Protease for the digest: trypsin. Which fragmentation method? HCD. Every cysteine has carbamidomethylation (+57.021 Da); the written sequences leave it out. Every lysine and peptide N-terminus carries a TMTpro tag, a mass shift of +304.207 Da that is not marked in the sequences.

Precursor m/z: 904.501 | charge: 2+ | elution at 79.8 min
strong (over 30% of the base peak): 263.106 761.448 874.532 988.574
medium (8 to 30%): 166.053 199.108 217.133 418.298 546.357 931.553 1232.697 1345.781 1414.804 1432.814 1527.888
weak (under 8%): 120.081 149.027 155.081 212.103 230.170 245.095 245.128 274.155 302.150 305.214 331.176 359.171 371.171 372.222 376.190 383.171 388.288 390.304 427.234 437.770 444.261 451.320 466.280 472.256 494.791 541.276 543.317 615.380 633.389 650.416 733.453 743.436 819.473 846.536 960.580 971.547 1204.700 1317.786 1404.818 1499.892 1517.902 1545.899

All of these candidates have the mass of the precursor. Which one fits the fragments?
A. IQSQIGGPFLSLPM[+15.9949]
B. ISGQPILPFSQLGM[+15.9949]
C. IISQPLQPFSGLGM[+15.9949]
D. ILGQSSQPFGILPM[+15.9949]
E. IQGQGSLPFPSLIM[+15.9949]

A; IQSQIGGPFLSLPM[+15.9949]. Matches among the b and y ions: 14 for A, 2 for B, 2 for C, 6 for D and 5 for E.

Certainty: 0.95
Marked peaks: 120.081 = immonium F, 155.081 = internal GP, 166.053 = y1, 199.108 = y2-CH4SO, 212.103 = internal GGP, 217.133 = internal PF-CO, 245.095 = y2-H2O, 245.128 = internal PF, 263.106 = y2, 302.150 = internal GPF, 305.214 = tag ion, 359.171 = internal GGPF, 376.190 = y3, 390.304 = a1, 418.298 = b1, 546.357 = b2, 615.380 = b3-H2O, 633.389 = b3, 733.453 = a4, 743.436 = b4-H2O, 761.448 = b4, 846.536 = a5, 874.532 = b5, 931.553 = b6, 960.580 = a7, 971.547 = b7-NH3, 988.574 = b7, 1204.700 = a9, 1232.697 = b9, 1317.786 = a10, 1345.781 = b10, 1404.818 = a11, 1414.804 = b11-H2O, 1432.814 = b11, 1517.902 = a12, 1527.888 = b12-H2O, 1545.899 = b12